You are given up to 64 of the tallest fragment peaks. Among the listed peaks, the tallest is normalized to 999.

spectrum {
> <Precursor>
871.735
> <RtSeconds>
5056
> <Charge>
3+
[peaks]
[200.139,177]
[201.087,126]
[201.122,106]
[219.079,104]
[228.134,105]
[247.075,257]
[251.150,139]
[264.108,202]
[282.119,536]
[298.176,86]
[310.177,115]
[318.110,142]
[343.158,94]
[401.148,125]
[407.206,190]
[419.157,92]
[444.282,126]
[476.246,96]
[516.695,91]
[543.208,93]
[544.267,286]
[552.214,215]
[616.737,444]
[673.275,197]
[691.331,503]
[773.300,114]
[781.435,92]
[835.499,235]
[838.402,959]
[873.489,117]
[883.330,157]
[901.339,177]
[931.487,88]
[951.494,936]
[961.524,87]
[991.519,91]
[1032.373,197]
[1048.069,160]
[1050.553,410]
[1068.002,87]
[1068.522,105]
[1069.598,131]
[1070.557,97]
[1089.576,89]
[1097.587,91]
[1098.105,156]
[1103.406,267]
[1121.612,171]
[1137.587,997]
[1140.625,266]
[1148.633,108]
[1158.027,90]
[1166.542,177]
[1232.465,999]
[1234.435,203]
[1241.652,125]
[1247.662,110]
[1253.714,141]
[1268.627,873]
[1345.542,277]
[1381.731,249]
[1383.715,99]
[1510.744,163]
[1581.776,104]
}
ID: SGHPTSC(+57.02)SSMAEIMSVLFFHTMR (very likely, 90%)
Modified residues: carbamidomethylation on C7
Intensity explained: 70%
Cleavages seen: 13 of 22
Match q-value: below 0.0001
From protein: transketolase (100115215, A0A7M7G1J0)
Protein positions: 35-57
Protein's organism: Nasonia vitripennis
Order taken from the database: S1-H3, P4-S9, T21-R23
Annotation: 407.206 = y3; 544.267 = y4; 691.331 = y5; 838.402 = y6; 951.494 = y7; 476.246 = y7++; 1050.553 = y8; 1137.587 = y9; 1268.627 = y10; 1381.731 = y11; 1510.744 = y12; 1581.776 = y13; 1166.542 = y20++; 282.119 = b3; 901.339 = b9; 1032.373 = b10; 516.695 = b10++; 1103.406 = b11; 552.214 = b11++; 1232.465 = b12; 616.737 = b12++; 1345.542 = b13; 673.275 = b13++; 1158.027 = y20-NH3++; 264.108 = b3-H2O; 883.330 = b9-H2O; 543.208 = b11-H2O++; 773.300 = b15-H2O++; 201.087 = int AE; 219.079 = int SM
Likely co-fragmented peptide: MDATVNELEDIKIASFPTITLYK/3 at m/z 871.46, with 247.075 = b2; 310.177 = y2; 318.110 = b3; 419.157 = b4; 1140.625 = y10; 1253.714 = y11

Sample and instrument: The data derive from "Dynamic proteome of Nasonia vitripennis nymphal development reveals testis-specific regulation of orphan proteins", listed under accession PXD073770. The sample comes from Nasonia vitripennis. For digestion, trypsin was used. Mass spectrometer: Q Exactive HF.